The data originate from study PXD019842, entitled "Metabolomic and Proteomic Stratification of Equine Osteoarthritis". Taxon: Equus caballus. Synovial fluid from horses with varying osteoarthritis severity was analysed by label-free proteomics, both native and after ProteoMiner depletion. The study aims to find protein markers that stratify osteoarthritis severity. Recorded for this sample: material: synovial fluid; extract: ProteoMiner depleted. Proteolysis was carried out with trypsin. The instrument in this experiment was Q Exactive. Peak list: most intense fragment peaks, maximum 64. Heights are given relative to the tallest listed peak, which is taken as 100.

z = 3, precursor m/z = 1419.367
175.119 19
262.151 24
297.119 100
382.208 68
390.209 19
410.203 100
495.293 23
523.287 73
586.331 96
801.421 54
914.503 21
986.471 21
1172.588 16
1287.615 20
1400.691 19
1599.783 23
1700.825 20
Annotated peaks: b4 = 410.203, b3 = 297.119, y5 = 586.331, b5 = 523.287, a4 = 382.208, y8 = 801.421, y2 = 262.151, a5 = 495.293, y15 = 1599.783, y9 = 914.503, b8 = 986.471, y12 = 1287.615, y13 = 1400.691, y3 = 390.209, y1 = 175.119, y11 = 1172.588
Match: (-17.03)-QGQIIYNWQGAQSTQDEVAASAILTAQLDEELGGTPVQSR (confidence 0.90)
Modifications: cyclisation to pyroglutamate on the N-terminus; Elemental formula: C183H287N51O66; Calculated monoisotopic mass: 4255.0669 Da; Explained intensity: 97%; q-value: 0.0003; Source protein: Gelsolin (GSN, Q28372); Species: Equus caballus; Order not shown by the fragments: Q1-Q3, Y6-W8, Q9-T25, A26-Q27, G33-T35, P36-V37